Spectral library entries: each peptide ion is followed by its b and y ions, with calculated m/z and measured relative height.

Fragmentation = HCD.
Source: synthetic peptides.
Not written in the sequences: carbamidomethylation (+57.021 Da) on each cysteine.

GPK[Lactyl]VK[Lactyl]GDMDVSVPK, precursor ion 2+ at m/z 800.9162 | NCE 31
147.113 | 172 "y_1"
155.081 | 82 "b_2"
244.166 | 731 "y_2"
343.234 | 66 "y_3"
355.198 | 1000 "b_3"
430.266 | 72 "y_4"
454.266 | 193 "b_4"
474.229 | 3 "y_9^2+"
479.239 | 8 "b_8^2+"
529.334 | 79 "y_5"
536.753 | 3 "b_9^2+"
574.287 | 22 "y_10^2+"
586.287 | 9 "b_10^2+"
623.821 | 24 "y_11^2+"
629.803 | 9 "b_11^2+"
644.361 | 13 "y_6"
654.382 | 107 "b_5"
711.404 | 10 "b_6"
772.405 | 54 "y_13^2+"
775.402 | 27 "y_7"
826.430 | 20 "b_7"
890.429 | 35 "y_8"
947.450 | 223 "y_9"
957.471 | 33 "b_8"
1072.498 | 12 "b_9"
1147.566 | 236 "y_10"
1171.566 | 35 "b_10"
1246.635 | 208 "y_11"
1357.667 | 30 "b_12"
1446.751 | 18 "y_12"

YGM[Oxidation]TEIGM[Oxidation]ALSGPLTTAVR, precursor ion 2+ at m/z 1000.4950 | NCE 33
175.119 | 717 "y_1"
221.092 | 116 "b_2"
274.187 | 84 "y_2"
345.224 | 173 "y_3"
368.127 | 221 "b_3"
446.272 | 147 "y_4"
469.175 | 53 "b_4"
547.320 | 145 "y_5"
598.218 | 134 "b_5"
757.457 | 172 "y_7"
814.478 | 519 "y_8"
901.510 | 1000 "y_9"
1014.594 | 352 "y_10"
1085.631 | 381 "y_11"
1232.667 | 71 "y_12"
1289.688 | 515 "y_13"
1402.772 | 150 "y_14"

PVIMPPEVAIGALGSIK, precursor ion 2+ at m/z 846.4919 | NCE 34
147.113 | 127 "y_1"
197.128 | 1000 "b_2"
260.197 | 41 "y_2"
310.213 | 837 "b_3"
347.229 | 27 "y_3"
404.250 | 54 "y_4"
441.253 | 100 "b_4"
517.334 | 55 "y_5"
538.306 | 32 "b_5"
577.843 | 30 "y_12^2+"
588.372 | 30 "y_6"
626.369 | 353 "y_13^2+"
645.393 | 225 "y_7"
758.477 | 98 "y_8"
829.514 | 94 "y_9"
928.583 | 83 "y_10"
1057.625 | 61 "y_11"
1154.678 | 219 "y_12"
1251.731 | 761 "y_13"
1382.771 | 95 "y_14"
1495.855 | 30 "y_15"

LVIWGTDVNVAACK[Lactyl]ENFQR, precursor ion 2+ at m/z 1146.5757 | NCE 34
175.119 | 264 "y_1"
213.160 | 1000 "b_2"
303.178 | 161 "y_2"
326.244 | 290 "b_3"
450.246 | 102 "y_3"
512.323 | 184 "b_4"
564.289 | 327 "y_4"
569.345 | 74 "b_5"
693.331 | 189 "y_5"
785.419 | 68 "b_7"
893.448 | 212 "y_6"
921.956 | 212 "b_16^2+"
1097.599 | 48 "b_10"
1780.828 | 160 "y_15"

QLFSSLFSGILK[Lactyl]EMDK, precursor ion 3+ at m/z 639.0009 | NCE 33
147.113 | 166 "y_1"
242.150 | 175 "b_2"
262.140 | 196 "y_2"
389.218 | 94 "b_3"
393.180 | 292 "y_3"
418.215 | 183 "y_6^2+"
474.757 | 34 "y_7^2+"
476.250 | 66 "b_4"
522.223 | 413 "y_4"
563.282 | 75 "b_5"
676.366 | 171 "b_6"
722.339 | 893 "y_5"
823.435 | 54 "b_7"
835.423 | 1000 "y_6"
837.426 | 125 "y_14^2+"
948.507 | 123 "y_7"
967.488 | 78 "b_9"
1005.529 | 293 "y_8"
1092.561 | 349 "y_9"
1239.629 | 51 "y_10"

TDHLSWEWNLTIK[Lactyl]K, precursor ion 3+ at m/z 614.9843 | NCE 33
147.113 | 402 "y_1"
347.229 | 1000 "y_2"
354.141 | 526 "b_3"
460.313 | 407 "y_3"
467.225 | 280 "b_4"
554.257 | 272 "b_5"
561.361 | 871 "y_4"
585.254 | 130 "b_9^2+"
674.445 | 454 "y_5"
740.336 | 296 "b_6"
788.488 | 299 "y_6"
869.379 | 534 "b_7"
1055.458 | 111 "b_8"
1169.501 | 138 "b_9"